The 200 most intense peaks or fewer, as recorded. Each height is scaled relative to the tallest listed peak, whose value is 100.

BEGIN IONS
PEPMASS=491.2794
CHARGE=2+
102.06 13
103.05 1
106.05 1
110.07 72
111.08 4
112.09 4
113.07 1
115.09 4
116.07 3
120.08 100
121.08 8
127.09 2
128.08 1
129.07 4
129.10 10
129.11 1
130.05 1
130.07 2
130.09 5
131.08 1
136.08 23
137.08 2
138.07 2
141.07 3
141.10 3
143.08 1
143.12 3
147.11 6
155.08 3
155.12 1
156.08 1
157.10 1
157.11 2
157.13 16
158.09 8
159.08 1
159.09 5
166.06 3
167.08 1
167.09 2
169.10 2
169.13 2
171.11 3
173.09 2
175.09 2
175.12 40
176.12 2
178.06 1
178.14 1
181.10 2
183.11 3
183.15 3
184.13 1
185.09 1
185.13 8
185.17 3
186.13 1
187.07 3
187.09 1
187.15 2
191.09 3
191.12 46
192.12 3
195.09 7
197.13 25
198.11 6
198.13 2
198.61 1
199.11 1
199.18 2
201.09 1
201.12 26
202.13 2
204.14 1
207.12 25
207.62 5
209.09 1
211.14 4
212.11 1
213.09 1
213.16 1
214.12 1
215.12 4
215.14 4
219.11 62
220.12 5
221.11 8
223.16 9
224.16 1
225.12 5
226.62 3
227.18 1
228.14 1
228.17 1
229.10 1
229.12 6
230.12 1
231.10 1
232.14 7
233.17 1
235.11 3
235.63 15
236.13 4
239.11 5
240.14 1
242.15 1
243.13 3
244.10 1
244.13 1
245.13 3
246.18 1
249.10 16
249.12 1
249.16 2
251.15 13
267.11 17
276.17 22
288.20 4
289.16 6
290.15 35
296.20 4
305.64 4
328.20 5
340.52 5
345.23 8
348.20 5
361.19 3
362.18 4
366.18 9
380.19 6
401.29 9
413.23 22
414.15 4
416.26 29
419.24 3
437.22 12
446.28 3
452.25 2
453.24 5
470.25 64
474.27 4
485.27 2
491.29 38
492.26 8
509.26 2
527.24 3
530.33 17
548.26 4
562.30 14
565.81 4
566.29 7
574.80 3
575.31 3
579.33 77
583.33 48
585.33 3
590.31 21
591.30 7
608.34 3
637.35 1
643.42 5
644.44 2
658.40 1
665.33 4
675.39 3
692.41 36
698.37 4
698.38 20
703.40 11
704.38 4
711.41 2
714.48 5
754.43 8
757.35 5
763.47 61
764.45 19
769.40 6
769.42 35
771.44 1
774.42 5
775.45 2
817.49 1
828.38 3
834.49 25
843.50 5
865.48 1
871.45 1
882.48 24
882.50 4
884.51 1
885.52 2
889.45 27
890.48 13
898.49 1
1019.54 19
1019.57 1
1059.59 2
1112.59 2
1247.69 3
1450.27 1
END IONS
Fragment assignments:
  175.12 y1 +R
  232.14 y2 +G
  345.23 y3 +L
  416.26 y4 +A
  579.33 y5 +Y
  692.41 y6 +L
  834.49 y8 +AA
  219.11 b2 +FA
  290.15 b3 +A
  157.11 y1-H2O
  158.09 y1-NH3
  328.20 y3-NH3
  562.30 y5-NH3
  191.12 a2
  112.09 immonium R-NH3
  120.08 immonium F
  129.11 immonium R
  136.08 immonium Y
  121.08 immonium F 13C
  137.08 immonium Y 13C
  176.12 y1 13C
  192.12 a2 13C
  220.12 b2 13C
Plausible peptides:
* FAALYALGR - 99%
Modified residues: none; Chemical formula: C47H72N12O11; Monoisotopic mass: 980.5444 Da; Cleavages seen: 8 of 8; Source protein: Acyl-CoA dehydrogenase, middle domain (SRIMR7_00525, A0ABY3YSB8); Location: 47-55; Residues the ladder does not order: none

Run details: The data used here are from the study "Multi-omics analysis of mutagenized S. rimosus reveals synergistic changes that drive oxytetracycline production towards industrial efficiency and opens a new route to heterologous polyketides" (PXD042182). Taxon: Streptomyces rimosus subsp. rimosus. Sample conditions: material: cells. The digesting enzyme was trypsin. Mass spectrometer: Q Exactive HF. Charge deconvolution was applied to those fragments whose charge was readable.